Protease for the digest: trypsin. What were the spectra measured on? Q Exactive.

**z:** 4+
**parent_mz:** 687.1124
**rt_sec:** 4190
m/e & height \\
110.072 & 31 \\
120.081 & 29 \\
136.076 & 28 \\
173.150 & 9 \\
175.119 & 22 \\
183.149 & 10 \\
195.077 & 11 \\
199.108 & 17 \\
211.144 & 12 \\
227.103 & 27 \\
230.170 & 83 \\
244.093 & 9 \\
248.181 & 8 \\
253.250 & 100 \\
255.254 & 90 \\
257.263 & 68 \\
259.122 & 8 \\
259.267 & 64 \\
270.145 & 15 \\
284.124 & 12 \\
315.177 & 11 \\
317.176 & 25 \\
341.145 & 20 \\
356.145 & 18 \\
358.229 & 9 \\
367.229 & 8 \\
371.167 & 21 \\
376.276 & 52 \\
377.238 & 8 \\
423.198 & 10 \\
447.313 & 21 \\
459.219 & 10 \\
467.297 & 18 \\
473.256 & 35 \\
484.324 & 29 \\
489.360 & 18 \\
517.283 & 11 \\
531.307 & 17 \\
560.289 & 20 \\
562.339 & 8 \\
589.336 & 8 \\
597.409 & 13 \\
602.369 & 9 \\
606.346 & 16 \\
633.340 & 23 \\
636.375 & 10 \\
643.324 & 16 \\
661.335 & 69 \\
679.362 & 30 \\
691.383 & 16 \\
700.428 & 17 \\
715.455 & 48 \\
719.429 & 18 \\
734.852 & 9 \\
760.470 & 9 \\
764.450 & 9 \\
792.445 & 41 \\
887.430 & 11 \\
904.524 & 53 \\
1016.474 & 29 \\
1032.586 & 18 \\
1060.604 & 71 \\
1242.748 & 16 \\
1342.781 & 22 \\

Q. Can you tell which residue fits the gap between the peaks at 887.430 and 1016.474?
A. Measured gap 129.044 versus residue mass 129.043: a match to glutamate (E).

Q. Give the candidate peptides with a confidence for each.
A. [+229.1629]-AGDSTPEELANATQVQGSYLPIVR
Assignment confidence: 99%

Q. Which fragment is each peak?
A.
- Y immonium, 136.08
- y1, 175.12
- intact tag, 230.17
- int. PEE, 356.15
- b2, 358.23
- y4-NH3, 467.30
- b3, 473.26
- y4, 484.32
- b4, 560.29
- y5, 597.41
- a5, 633.34
- b5-H2O, 643.32
- b5, 661.34
- y6, 760.47
- b7, 887.43
- y8, 904.52
- b8, 1016.47
- y9, 1032.59

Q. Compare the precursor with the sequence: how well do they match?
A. Calculated m/z 687.1119 implies an error of +0.8 ppm.

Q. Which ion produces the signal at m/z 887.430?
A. m/z 887.430 = b7; the first 7 residues (AGDSTPE), charge 1+.

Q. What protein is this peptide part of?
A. 60S ribosomal protein L13 (KIW84_060211, A0A9D4VZG3, Pisum sativum), residues 135 to 158; number of other genes with the same peptide: 2.

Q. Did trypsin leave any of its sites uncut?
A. None present.